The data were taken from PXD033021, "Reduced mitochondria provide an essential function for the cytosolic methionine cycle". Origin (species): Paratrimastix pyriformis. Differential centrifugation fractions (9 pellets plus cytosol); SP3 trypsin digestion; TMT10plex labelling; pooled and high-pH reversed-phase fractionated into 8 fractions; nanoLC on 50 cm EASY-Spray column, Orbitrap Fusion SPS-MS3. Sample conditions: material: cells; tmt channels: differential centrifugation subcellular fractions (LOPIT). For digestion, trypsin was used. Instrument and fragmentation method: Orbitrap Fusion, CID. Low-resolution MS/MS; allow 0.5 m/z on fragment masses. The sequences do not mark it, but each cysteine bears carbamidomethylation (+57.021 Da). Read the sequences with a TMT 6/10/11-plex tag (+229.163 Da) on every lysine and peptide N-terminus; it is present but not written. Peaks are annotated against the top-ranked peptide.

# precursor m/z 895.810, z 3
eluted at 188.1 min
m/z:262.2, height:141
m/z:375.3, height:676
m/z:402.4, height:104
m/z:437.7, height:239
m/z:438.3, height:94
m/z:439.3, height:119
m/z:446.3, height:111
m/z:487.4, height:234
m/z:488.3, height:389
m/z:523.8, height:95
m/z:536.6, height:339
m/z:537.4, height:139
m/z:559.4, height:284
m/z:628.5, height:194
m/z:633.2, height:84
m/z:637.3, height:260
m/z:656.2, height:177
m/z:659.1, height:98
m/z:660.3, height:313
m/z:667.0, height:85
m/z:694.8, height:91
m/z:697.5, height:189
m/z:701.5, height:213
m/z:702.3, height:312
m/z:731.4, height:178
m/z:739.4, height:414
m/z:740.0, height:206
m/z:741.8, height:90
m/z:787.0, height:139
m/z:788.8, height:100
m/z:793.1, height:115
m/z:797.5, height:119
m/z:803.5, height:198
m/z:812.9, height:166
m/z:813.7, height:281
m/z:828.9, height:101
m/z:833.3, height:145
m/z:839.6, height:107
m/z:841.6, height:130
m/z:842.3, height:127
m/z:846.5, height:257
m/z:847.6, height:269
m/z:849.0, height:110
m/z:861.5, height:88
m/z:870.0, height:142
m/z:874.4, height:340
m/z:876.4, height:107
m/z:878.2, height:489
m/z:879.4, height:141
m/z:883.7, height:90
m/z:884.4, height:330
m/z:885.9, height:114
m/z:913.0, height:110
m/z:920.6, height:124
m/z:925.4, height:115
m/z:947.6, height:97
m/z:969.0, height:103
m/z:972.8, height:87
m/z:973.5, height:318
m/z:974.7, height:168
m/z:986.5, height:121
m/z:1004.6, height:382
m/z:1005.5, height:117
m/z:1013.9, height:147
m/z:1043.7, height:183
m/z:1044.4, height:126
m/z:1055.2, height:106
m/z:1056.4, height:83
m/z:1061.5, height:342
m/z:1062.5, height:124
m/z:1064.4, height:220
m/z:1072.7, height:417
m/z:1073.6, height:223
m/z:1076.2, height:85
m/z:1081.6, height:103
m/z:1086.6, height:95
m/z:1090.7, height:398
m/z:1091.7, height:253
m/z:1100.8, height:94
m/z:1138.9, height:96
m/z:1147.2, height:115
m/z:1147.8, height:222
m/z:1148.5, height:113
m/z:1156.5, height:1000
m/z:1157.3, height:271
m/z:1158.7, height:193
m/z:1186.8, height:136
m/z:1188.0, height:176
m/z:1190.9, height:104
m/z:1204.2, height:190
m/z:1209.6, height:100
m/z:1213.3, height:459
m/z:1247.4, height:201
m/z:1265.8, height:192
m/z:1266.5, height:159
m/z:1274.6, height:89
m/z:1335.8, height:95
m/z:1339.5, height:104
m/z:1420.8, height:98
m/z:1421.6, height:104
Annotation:
ion	m/z
y2	262.2
y3	375.3
y4	488.3
y5	559.4
y6	660.3
y7	731.4
y8	846.5
y9	947.6
y10	1004.6
y11	1061.5
y13	1265.8
b2	446.3
b5	803.5
b6	874.4
b7	973.5
b8	1072.7
b9	1186.8
b11	1420.8
b12++	739.4
b13++	812.9
b14++	841.6
b15++	870.0
b16++	920.6
b19++	1064.4
b21++	1156.5
y10-H2O	986.5
b20-H2O++	1090.7
y10 isotope	1005.5
y11 isotope	1062.5
b8 isotope	1073.6
b11 isotope	1421.6
Peptide candidates:
1) TDPLFAVVNSFGFGGTN(+0.98)ATAILSR - 98%
Mods: deamidation on N17 | Matched intensity: 43% | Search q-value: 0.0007 | Protein match: Highly reducing polyketide synthase sdnO (PAPYR_8743, A0ABQ8UFG9) | Precursor neutral mass: 2684.408 Da | Residues the ladder does not order: T1-D2, P3-F5, S10-F11, S23-R24